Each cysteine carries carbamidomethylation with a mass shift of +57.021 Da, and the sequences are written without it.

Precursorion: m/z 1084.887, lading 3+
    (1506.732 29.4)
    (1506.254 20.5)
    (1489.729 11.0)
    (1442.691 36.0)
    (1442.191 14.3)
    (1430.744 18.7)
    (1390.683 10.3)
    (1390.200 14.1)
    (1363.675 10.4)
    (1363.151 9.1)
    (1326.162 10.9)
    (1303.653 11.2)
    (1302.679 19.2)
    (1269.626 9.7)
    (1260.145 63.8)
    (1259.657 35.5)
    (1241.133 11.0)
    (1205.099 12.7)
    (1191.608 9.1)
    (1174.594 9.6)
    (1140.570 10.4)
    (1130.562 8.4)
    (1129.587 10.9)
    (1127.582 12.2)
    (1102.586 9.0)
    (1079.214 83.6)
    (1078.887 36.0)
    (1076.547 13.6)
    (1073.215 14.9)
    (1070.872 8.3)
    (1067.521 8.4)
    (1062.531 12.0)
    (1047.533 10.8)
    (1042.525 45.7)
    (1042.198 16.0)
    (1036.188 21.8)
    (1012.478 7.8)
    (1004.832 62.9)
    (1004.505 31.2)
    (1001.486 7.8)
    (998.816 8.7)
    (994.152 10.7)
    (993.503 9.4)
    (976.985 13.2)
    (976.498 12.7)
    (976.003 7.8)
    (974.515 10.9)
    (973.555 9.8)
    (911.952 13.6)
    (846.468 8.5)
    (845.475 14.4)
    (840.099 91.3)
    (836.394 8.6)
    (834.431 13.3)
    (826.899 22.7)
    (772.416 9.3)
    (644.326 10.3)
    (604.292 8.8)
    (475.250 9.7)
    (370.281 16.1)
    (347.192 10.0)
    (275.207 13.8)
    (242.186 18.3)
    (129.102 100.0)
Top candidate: KLKGTEDEVEKYSESVKEAQEKLEQAEK
Estimated confidence: 90%
Alternatives: none
Modifications: none
Molecular formula: C139H230N36O53
Theoretical neutral mass: 3251.6409 Da
From protein: Tropomyosin beta chain (TPM2, P07951)
Position in protein: 49-76
Protein's organism: Homo sapiens
Residues the ladder does not order: K1-L2, G4-T5, E6-D7, E8-E10, K11-V16, E18-A19, K22-L23, A26-K28
Assigned peaks:
| m/z | ion |
|---|---|
| 129.102 | y1-H2O |
| 242.186 | b2 |
| 347.192 | y3 |
| 370.281 | b3 |
| 475.250 | y4 |
| 604.292 | y5 |
| 772.416 | b7 |
| 845.475 | y7 |
| 911.952 | b16^2 |
| 974.515 | y8 |
| 976.003 | b17^2 |
| 976.498 | b17^2 isotope |
| 1062.531 | y18^2 |
| 1067.521 | b19-NH3^2 |
| 1078.887 | parent-H2O^3 |
| 1079.214 | parent-NH3^3 |
| 1102.586 | y9 |
| 1129.587 | b10 |
| 1241.133 | y21^2 |
| 1260.145 | b22-NH3^2 |
| 1363.151 | y23^2 |
| 1430.744 | y12 |
| 1442.191 | y25^2 |
| 1442.691 | y25^2 isotope |
| 1506.254 | y26^2 |

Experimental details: Sampled organism(s): Homo sapiens. Conditions of this sample: run type: fraction series; material: ureter tissue; clinical group: healthy; extract: whole tissue protein extract, OFFGel isoelectric focusing prefractionation, tryptic digest; method: Q Exactive, 120 min reversed-phase gradient, DDA; fraction: OFFGel fraction 2. The digesting enzyme was trypsin. Fragmentation type: HCD.